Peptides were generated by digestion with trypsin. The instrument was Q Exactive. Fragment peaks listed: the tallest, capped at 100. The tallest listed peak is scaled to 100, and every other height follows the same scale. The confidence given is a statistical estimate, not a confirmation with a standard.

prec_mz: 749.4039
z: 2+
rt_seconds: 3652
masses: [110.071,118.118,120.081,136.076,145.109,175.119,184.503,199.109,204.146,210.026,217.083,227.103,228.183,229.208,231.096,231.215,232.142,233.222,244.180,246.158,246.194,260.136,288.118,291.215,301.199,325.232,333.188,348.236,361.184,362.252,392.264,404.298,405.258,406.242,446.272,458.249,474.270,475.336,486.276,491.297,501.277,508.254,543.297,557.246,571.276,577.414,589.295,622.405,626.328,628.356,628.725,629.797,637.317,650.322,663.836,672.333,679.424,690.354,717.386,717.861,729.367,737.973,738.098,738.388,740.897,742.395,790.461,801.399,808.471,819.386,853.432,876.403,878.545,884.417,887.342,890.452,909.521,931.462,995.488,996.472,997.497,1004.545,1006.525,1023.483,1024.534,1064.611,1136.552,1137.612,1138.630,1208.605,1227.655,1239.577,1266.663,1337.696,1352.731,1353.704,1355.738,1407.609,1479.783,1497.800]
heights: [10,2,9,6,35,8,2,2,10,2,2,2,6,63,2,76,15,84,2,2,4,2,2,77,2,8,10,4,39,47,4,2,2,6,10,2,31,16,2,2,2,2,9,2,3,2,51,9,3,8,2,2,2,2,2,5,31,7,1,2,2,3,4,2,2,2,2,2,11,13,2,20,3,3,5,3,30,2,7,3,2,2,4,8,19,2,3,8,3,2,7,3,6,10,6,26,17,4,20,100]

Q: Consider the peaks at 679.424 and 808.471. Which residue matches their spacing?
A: The peaks are 129.047 apart, matching glutamate (E) with residue mass 129.043.

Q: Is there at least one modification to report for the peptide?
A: Yes. To be listed: an iTRAQ 4-plex tag on the N-terminus and an iTRAQ 4-plex tag on K11.

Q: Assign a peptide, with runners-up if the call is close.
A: (+144.10)-SELDTEGFLAK(+144.10)
Chance of being right: 0.99

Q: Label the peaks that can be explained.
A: y1 (291.215), y2 (362.252), y3 (475.336), y4 (622.405), y5 (679.424), y6 (808.471), y7 (909.521), y8 (1024.534), y9 (1137.612), y10 (1266.663), b1 (232.142), b2 (361.184), b3 (474.270), b4 (589.295), b5 (690.354), b6 (819.386), b7 (876.403), b8 (1023.483), b9 (1136.552), y6-H2O (790.461), y8-H2O (1006.525), b4-H2O (571.276), b5-H2O (672.333), a1 (204.146), a2 (333.188), a3 (446.272), p-NH3++ (740.897), p (1497.800), DT internal (217.083), TE internal (231.096), TEG internal (288.118), imm(F) (120.081), whole tag (145.109)

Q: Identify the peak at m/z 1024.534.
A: The ion observed at m/z 1024.534 is y8. It represents the last 8 residues (DTEGFLAK), charge 1+.

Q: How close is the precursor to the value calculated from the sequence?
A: From the calculated m/z, 749.4056, an error of -2.2 ppm follows.